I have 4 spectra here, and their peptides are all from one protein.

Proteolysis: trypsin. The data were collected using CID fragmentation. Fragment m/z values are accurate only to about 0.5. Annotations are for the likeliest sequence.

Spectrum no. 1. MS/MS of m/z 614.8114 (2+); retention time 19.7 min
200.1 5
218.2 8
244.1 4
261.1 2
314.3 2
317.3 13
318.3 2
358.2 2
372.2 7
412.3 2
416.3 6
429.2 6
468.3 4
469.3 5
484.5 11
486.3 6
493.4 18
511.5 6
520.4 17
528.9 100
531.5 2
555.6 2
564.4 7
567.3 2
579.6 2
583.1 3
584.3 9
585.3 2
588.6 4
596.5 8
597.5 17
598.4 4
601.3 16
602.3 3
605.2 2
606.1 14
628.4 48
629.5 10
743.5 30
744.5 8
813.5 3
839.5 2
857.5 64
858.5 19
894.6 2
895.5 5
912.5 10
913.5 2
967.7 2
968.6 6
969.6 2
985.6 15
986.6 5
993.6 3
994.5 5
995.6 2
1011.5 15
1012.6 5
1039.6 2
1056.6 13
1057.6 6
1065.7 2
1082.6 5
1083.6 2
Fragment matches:
528.9  y10^2
857.5  y8
628.4  y6
743.5  y7
858.5  y8+i
493.4  y9^2
601.3  b6
1011.5  b10
985.6  y9
606.1  parent-H2O^2
1056.6  y10
317.3  y3
484.5  y9-H2O^2
629.5  y6+i
912.5  b9
584.3  b6-NH3
218.2  y2
744.5  y7+i
564.4  y11^2
372.2  b4
968.6  y9-NH3
416.3  y4
486.3  b5
1057.6  y10+i
429.2  y8^2
986.6  y9+i
994.5  b10-NH3
895.5  b9-NH3
1012.6  b10+i
469.3  b5-NH3
1082.6  b11
244.1  b3
468.3  b5-H2O
602.3  b6+i
813.5  b8
993.6  b10-H2O
913.5  b9+i
839.5  y8-H2O
969.6  y9-NH3+i
995.6  b10-NH3+i
585.3  b6-NH3+i
1083.6  b11+i
531.5  y5
Interpretation: TAAQNDPDVVAK, secure, 99%

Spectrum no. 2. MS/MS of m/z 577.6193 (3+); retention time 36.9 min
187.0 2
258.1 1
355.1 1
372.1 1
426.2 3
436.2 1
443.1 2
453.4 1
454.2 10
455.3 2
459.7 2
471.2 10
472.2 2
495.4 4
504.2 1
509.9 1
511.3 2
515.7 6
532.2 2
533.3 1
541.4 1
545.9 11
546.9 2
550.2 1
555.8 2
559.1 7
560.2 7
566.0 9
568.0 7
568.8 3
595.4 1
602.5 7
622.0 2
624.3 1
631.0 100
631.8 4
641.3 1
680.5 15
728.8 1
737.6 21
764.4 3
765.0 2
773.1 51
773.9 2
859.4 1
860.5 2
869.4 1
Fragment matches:
631.0  y12^2
773.1  y15^2
737.6  y14^2
680.5  y13^2
545.9  y10^2
454.2  b5-NH3 or y13^3
471.2  b5
602.5  y11^2
515.7  y15^3
495.4  y9^2
568.8  b12^2
472.2  b5+i
Interpretation: GEANVGLTADHAYTVGR, secure, 99%

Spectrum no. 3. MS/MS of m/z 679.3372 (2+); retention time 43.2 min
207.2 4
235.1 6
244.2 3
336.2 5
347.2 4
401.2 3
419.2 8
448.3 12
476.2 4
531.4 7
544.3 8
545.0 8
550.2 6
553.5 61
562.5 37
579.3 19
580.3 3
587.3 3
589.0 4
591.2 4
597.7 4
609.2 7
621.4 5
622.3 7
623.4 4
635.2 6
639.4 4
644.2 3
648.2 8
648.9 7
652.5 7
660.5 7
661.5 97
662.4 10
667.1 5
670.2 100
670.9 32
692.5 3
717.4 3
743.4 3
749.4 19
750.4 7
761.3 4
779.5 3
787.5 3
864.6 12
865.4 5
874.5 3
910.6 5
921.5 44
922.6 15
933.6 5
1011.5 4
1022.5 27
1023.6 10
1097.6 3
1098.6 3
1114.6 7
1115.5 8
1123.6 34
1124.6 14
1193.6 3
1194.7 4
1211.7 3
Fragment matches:
670.2  parent-H2O^2
553.5  y11-H2O^2
921.5  y9
562.5  y11^2
1123.6  y11
1022.5  y10
579.3  y5
749.4  y7
922.6  y9+i
1124.6  y11+i
448.3  y4
864.6  y8
1023.6  y10+i
419.2  b4-H2O
609.2  b6
750.4  y7+i
235.1  b2
336.2  b3
865.4  y8+i
910.6  b9
1194.7  y12
347.2  y3
207.2  a2
476.2  b5-H2O
761.3  b8-H2O
591.2  b6-H2O
1011.5  b10
1193.6  b12-H2O
692.5  y6
580.3  y5+i
779.5  b8
1211.7  b12
Interpretation: YATTGDGIMTSIK, secure, 99%

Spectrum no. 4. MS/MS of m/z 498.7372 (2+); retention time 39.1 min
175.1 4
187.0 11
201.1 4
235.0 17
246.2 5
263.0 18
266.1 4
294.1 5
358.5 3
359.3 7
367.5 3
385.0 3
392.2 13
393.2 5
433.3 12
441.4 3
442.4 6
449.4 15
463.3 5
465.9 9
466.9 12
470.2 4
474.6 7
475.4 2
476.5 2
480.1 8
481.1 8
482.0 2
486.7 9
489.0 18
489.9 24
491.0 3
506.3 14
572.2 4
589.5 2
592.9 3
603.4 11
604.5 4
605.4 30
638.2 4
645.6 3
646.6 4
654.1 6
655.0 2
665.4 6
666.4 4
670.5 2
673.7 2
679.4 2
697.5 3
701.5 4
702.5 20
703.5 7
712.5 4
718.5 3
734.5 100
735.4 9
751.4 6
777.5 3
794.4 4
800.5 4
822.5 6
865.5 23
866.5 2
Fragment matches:
734.5  y6
605.4  y5
489.9  parent-H2O^2
865.5  y7
263.0  b2
235.0  a2
506.3  y4
392.2  b3
433.3  y7^2
735.4  y6+i
359.3  y3
751.4  b6
822.5  b7
463.3  a4
794.4  a7
175.1  y1
638.2  b5
866.5  y7+i
Interpretation: MMEVM(ox)LAR, secure, 99%

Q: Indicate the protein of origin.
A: Phosphoglucosamine mutase (glmM, A0A1M6FJV8, Butyrivibrio fibrisolvens).

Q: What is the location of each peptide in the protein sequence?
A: GEANVGLTADHAYTVGR (12-28), YATTGDGIMTSIK (348-360), MMEVMLAR (361-368), TAAQNDPDVVAK (395-406).

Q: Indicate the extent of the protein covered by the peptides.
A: Coverage 11% (50/462 residues).